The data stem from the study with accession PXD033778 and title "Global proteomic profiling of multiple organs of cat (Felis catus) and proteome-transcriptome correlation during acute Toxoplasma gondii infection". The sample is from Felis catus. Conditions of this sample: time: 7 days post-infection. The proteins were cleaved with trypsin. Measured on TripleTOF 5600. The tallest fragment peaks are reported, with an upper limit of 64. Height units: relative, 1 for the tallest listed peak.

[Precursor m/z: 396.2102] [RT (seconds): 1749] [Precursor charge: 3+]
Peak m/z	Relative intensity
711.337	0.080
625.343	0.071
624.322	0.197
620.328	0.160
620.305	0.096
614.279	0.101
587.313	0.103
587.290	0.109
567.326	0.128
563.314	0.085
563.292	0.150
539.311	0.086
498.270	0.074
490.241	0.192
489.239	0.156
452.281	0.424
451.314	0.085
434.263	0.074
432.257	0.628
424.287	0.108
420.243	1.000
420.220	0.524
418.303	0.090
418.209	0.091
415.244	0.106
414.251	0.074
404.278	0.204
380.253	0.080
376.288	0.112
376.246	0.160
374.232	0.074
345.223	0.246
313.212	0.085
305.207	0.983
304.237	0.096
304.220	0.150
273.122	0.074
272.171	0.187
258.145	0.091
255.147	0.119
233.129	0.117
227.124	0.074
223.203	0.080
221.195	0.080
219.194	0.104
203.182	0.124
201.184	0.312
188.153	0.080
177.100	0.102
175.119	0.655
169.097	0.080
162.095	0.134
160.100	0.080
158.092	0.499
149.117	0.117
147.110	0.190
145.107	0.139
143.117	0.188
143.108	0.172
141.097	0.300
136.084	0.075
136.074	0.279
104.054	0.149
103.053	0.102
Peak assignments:
ion	m/z
y1	175.119
y3	345.223
y4	432.257
y5	563.292
y6	620.328
b1	420.243
b3	624.322
y1-NH3	158.092
y4-H2O	414.251
a2	539.311
SGL internal	258.145
imm. M	104.054
Candidate: [+304.2054]-DFGMSGLR
Confidence: 0.99
Elemental formula: C44[13C]7H83N14[15N]O15S | Calculated mass: 1185.6119 Da | Error: -2.6 ppm | Matched intensity: 33% | Bond coverage: 6 of 7 | From protein: Exostosin glycosyltransferase 2 (EXT2, A0ABI7ZLL3) | Residues: 41-48 | Protein's organism: Felis catus